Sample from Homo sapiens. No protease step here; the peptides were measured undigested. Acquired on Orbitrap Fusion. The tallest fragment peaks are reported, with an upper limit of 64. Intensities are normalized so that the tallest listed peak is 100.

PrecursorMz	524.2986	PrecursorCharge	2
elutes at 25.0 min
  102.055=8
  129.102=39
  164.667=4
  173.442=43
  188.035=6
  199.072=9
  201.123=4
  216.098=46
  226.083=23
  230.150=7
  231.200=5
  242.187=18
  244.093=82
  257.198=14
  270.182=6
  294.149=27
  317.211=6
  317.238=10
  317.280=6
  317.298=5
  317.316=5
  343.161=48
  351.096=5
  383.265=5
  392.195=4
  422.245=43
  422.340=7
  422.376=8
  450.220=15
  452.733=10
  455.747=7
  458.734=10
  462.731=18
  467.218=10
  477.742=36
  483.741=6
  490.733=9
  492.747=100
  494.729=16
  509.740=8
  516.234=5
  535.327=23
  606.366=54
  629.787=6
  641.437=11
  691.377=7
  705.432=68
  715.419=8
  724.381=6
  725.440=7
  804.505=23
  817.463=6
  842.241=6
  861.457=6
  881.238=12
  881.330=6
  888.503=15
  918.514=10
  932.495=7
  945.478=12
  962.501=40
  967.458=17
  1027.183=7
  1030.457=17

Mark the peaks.
294.149 is y2, 422.245 is y3, 535.327 is y4, 606.366 is y5, 705.432 is y6, 804.505 is y7, 244.093 is b2, 343.161 is b3, 230.150 is y2-64, 641.437 is y6-64, 226.083 is b2-18, 216.098 is a2, 270.182 is int(VVA), 383.265 is int(VVAI), 102.055 is Imm-E

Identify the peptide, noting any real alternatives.
  NEVVAIKKM[+15.9949] 0.99